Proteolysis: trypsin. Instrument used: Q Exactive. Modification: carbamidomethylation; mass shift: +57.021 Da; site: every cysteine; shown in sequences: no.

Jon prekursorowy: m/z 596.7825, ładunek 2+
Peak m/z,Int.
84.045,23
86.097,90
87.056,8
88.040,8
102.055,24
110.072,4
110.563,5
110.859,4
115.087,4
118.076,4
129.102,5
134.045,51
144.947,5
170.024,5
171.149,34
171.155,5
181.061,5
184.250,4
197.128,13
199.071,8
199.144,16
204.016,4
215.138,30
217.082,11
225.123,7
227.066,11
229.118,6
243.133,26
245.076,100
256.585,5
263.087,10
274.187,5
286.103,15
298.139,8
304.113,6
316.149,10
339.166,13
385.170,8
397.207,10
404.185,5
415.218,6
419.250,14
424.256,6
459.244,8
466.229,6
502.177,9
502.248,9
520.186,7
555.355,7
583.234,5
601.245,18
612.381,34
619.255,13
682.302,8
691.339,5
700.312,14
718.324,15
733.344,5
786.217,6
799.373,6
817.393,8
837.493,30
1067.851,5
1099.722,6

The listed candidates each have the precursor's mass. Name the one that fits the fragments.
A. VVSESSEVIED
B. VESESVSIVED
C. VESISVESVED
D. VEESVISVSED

(A)
The number of matched b and y ions is 7 for A, 5 for B, 4 for C and 3 for D.

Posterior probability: 0.99
Matched peaks: 245.076 is y2-H2O; 86.097 is imm(L/I); 134.045 is y1; 171.149 is a2; 215.138 is IE-CO internal; 243.133 is IE internal; 102.055 is imm(E); 84.045 is imm(E-H2O); 199.144 is b2; 718.324 is b7; 286.103 is SES-H2O internal; 700.312 is b7-H2O; 217.082 is SE internal; 397.207 is b4-H2O; 316.149 is VSE internal; 263.087 is y2; 502.248 is b5; 199.071 is SE-H2O internal; 88.040 is imm(D); 298.139 is VSE-H2O internal; 817.393 is b8; 225.123 is IE-H2O internal; 304.113 is SES internal; 415.218 is b4; 229.118 is EV internal